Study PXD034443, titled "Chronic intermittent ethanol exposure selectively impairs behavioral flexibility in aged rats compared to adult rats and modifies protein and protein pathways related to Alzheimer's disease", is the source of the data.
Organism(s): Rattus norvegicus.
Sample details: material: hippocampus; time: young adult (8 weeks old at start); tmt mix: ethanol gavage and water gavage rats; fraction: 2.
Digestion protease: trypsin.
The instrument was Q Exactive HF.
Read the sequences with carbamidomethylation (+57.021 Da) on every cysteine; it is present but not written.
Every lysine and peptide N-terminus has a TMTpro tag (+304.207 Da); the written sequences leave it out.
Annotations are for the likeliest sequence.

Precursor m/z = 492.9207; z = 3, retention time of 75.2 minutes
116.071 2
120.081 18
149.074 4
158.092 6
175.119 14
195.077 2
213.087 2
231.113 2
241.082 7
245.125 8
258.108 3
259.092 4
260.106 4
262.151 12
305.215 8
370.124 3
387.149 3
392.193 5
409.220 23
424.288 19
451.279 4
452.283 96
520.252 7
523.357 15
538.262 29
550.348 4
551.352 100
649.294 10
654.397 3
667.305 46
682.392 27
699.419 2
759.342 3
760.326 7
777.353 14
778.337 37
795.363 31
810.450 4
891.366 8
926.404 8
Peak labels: y1 +R (175.119), y2 +S (262.151), y3 +F (409.220), y4 +E (538.262), y5 +E (667.305), y6 +Q (795.363), y7 +M (926.404), b1 +F (452.283), b2 +V (551.352), b3 +M (682.392), b4 +Q (810.450), y1-NH3 (158.092), y2-NH3 (245.125), y3-NH3 (392.193), y4-H2O (520.252), y5-H2O (649.294), y6-H2O (777.353), y6-NH3 (778.337), a1 (424.288), a2 (523.357), a3 (654.397), internal EE-H2O (241.082), internal QE (258.108), internal EE (259.092), internal MQ (260.106), internal QEE (387.149), imm F (120.081), tag ion (305.215)
Possible sequences:
1) FVMQEEFSR | 0.99
Elemental formula: C60[13C]7H102N14[15N]2O19S | Calculated monoisotopic mass: 1475.7403 Da | Precursor error: -0.0 ppm | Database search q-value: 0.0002 | From protein: Protein disulfide-isomerase A3 (Pdia3, P11598) | Residues: 336-344 | Protein's organism: Rattus norvegicus | Measured neutral mass: 1475.740 Da | Stretches of unproven order: none